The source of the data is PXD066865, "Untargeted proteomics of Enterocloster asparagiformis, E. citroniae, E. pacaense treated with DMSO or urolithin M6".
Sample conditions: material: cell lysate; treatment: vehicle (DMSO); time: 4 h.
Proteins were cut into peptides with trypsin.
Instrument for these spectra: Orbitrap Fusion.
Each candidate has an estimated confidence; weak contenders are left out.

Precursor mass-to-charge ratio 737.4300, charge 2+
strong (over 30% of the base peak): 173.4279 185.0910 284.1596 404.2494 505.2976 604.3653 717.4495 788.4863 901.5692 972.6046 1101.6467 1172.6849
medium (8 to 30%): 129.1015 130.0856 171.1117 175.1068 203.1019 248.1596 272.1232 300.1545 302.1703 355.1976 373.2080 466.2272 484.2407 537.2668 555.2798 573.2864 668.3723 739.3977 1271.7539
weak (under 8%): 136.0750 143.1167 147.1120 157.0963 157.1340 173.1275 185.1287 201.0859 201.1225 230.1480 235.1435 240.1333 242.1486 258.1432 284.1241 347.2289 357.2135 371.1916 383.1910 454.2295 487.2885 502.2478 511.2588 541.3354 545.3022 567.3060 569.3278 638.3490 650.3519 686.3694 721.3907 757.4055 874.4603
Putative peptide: TTVAEALALVTGVTK
ID confidence: very high
Chemical formula: C65H116N16O22 | Monoisotopic mass: 1472.8450 Da | Precursor mass error: +0.3 ppm | Intensity explained: 86% | Measured neutral mass: 1472.845 Da
Peak assignments:
129.1015,y1-H2O
130.0856,y1-NH3
143.1167,internal-VA-CO
147.1120,y1
157.0963,internal-GV
157.1340,internal-AL-CO
171.1117,internal-VA
173.1275,internal-TV-CO
175.1068,a2
185.0910,b2-H2O
185.1287,internal-AL
201.0859,internal-AE
201.1225,internal-TV
203.1019,b2
230.1480,y2-H2O
240.1333,internal-VTG-H2O
248.1596,y2
258.1432,internal-VTG
272.1232,internal-AEA
284.1596,b3-H2O
300.1545,internal-VAE
302.1703,b3
347.2289,y3
355.1976,b4-H2O
357.2135,internal-VTGV
371.1916,internal-VAEA
373.2080,b4
404.2494,y4
484.2407,b5-H2O
487.2885,y5-H2O
502.2478,b5
505.2976,y5
555.2798,b6-H2O
573.2864,b6
604.3653,y6
686.3694,b7
717.4495,y7
739.3977,b8-H2O
757.4055,b8
788.4863,y8
901.5692,y9
972.6046,y10
1101.6467,y11
1172.6849,y12
1271.7539,y13